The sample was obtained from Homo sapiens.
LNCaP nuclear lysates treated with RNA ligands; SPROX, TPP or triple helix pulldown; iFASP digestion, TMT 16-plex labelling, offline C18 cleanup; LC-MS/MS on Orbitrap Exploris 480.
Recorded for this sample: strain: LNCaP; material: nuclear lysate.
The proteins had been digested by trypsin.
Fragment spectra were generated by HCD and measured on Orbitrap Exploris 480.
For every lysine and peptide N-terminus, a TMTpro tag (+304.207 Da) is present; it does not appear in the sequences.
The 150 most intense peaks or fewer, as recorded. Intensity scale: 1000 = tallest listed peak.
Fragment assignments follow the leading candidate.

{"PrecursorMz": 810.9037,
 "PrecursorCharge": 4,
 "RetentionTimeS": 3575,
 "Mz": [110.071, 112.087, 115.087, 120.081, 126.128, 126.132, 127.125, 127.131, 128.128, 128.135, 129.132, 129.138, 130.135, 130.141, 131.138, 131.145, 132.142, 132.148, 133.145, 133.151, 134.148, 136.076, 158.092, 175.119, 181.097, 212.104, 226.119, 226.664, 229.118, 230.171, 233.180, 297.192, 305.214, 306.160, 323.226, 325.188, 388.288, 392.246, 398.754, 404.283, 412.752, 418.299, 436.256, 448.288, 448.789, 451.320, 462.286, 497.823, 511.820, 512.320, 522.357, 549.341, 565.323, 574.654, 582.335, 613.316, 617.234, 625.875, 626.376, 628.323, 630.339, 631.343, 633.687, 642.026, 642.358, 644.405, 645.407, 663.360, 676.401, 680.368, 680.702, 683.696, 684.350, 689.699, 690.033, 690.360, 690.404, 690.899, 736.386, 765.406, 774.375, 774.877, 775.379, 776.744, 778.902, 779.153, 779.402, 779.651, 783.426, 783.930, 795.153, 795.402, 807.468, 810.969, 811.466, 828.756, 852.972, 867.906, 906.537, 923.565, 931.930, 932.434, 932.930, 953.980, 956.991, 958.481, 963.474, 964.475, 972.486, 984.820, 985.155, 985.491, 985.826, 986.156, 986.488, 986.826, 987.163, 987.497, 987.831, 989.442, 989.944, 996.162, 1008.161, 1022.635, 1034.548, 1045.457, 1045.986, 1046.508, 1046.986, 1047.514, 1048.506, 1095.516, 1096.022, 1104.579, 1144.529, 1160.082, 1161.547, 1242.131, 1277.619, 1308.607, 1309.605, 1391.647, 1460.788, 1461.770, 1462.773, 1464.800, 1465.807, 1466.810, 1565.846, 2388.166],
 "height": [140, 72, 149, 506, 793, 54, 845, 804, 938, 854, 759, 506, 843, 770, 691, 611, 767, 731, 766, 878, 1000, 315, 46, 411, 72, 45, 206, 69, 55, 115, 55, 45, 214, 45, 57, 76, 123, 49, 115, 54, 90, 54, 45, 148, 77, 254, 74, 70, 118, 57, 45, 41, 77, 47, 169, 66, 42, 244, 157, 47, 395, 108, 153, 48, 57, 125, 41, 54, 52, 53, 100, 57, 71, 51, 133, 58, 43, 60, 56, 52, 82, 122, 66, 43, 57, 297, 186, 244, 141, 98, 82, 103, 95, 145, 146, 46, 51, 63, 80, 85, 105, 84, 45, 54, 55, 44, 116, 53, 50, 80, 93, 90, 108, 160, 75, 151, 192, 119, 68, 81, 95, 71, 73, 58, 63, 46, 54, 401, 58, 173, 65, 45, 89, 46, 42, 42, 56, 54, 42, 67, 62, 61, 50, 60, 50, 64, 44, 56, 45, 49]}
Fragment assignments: y1 (175.119), y2 (306.160), y5 (630.339), y8 (963.474), b4²⁺ (412.752), b5 (923.565), b5²⁺ (462.286), b6 (1022.635), b6²⁺ (511.820), b8²⁺ (625.875), b9²⁺ (690.404), b11 (1565.846), b11²⁺ (783.426), b12³⁺ (574.654), y1-NH3 (158.092), y5-NH3 (613.316), y9-CH4SO (1046.508), y11-CH4SO (1308.607), b3-NH3 (644.405), b4-NH3 (807.468), b5-NH3 (906.537), b12-NH3²⁺ (852.972), int. PQV (325.188), imm(R-NH3) (112.087), imm(F) (120.081), imm(Y) (136.076), whole tag (305.214), reporter (126.128), reporter (126.132), reporter (127.125), reporter (127.131), reporter (128.128), reporter (128.135), reporter (129.132), reporter (129.138), reporter (130.135), reporter (130.141), reporter (131.138), reporter (131.145), reporter (132.142), reporter (132.148), reporter (133.145), reporter (133.151), reporter (134.148), b6²⁺ 13C (512.320), b8²⁺ 13C (626.376), y5 13C (631.343), b3-NH3 13C (645.407), b9²⁺ 13C (690.899), b11²⁺ 13C (783.930), y8 13C (964.475), y9-CH4SO 13C (1047.514), y11-CH4SO 13C (1309.605)
Ranked matches:
1. RVTYVVLDEADRM[+15.9949]FDM[+15.9949]GFEPQVMR, highly likely, 90%
Protein match: Probable ATP-dependent RNA helicase DDX46 (DDX46, Q7L014)
Residues: 522-545
Taxon: Homo sapiens